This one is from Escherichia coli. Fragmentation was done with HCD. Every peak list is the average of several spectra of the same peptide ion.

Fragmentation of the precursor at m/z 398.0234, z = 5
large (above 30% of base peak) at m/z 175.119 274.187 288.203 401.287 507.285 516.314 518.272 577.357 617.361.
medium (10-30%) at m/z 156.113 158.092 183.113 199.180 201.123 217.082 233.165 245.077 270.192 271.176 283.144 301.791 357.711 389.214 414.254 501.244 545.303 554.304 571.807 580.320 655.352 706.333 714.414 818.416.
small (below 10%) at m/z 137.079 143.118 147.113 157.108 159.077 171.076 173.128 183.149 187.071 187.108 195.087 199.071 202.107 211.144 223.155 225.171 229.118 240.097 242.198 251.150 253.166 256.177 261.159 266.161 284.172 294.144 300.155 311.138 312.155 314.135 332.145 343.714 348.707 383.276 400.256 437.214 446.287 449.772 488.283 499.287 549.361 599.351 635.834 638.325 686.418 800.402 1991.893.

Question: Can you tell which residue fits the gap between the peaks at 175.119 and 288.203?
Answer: Observed 113.084, residue mass 113.084, matched to leucine or isoleucine (L/I).

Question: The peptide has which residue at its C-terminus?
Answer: R = arginine.

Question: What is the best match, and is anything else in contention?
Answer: RLIGHHIADEQVTDILR [0.99]

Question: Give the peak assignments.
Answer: 516.314 [y4], 175.119 [y1], 401.287 [y3], 577.357 [b5], 288.203 [y2], 617.361 [y5], 507.285 [b9^2+], 357.711 [b6^2+], 270.192 [b2], 201.123 [int. VT], 271.176 [y2-NH3], 571.807 [b10^2+], 714.414 [b6], 158.092 [y1-NH3], 414.254 [b7^2+], 217.082 [int. TD], 183.113 [int. VT-H2O], 245.077 [int. DE], 242.198 [a2], 229.118 [int. DI], 449.772 [b8^2+], 549.361 [a5], 157.108 [y1-H2O], 223.155 [int. HI-CO], 251.150 [int. HI], 635.834 [b11^2+], 599.351 [y5-H2O], 437.214 [int. HIAD], 383.276 [b3], 332.145 [int. GHH], 195.087 [int. GH], 173.128 [int. VT-CO], 199.071 [int. TD-H2O], 499.287 [y4-NH3], 187.071 [int. AD], 300.155 [int. IAD], 253.166 [b2-NH3], 686.418 [a6], 159.077 [int. AD-CO], 348.707 [b6-H2O^2+]

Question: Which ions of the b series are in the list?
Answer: b2, b3, b5, b6, b7, b8, b9, b10 and b11.

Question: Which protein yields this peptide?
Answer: Phenylalanine--tRNA ligase beta subunit (pheT, P07395), residues 415 to 431.

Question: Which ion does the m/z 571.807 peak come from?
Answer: m/z 571.807 is labelled b10^2+, which refers to the first 10 residues (RLIGHHIADE), charge 2+.